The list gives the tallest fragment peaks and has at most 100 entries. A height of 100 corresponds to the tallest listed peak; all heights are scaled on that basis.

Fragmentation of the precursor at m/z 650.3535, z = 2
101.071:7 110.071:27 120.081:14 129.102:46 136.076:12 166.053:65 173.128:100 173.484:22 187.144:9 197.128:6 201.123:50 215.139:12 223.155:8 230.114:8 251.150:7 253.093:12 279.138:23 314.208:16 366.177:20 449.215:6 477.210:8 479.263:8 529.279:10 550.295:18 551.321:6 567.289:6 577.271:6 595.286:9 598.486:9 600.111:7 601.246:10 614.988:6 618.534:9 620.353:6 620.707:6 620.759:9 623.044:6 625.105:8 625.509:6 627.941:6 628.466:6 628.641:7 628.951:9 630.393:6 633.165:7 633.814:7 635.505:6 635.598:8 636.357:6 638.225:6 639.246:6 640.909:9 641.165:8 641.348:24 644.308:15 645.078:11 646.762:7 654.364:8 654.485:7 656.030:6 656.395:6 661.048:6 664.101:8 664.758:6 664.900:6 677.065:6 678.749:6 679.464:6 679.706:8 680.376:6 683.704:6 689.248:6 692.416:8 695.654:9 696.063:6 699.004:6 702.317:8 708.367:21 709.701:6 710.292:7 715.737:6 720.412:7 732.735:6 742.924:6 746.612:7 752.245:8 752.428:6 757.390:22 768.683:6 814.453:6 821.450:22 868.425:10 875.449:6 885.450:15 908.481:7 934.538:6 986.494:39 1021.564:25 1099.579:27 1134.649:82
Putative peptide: SILTQIDHILM[Oxidation]
ID confidence: 99%
PTMs: oxidation on M11 | Elemental formula: C57H98N14O18S | Theoretical neutral mass: 1298.6904 Da | Error: +1.6 ppm | Intensity explained: 54% | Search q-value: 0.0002 | Taxon: Homo sapiens | Order not shown by the fragments: S1-I2
Peak labels:
101.071  imm(Q)
110.071  imm(H)
166.053  y1
173.128  a2
201.123  b2
215.139  y2-CH4SO
223.155  internal-HI-CO
230.114  internal-TQ
251.150  internal-HI
253.093  internal-DH
279.138  y2
314.208  b3
366.177  internal-IDH
479.263  internal-IDHI
529.279  y4
550.295  y9++
641.348  parent-H2O++
644.308  y5
656.395  b6
757.390  y6
821.450  y7-CH4SO
868.425  y7-NH3
885.450  y7
908.481  b8
986.494  y8
1021.564  b9
1099.579  y9
1134.649  b10

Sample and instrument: Sample source (organism): Homo sapiens. Conditions of this sample: run type: fraction series; strain: SK-N-MC expressing HLA-A*02:01; material: cells; health: Ewing sarcoma; treatment: interferon gamma; dose: 100 IU/mL; time: 24 h; extract: HLA class I peptides (bb7.2 immunoprecipitation); fraction: 6. Protease digestion: not performed. How were the spectra acquired? On Orbitrap Fusion, using HCD.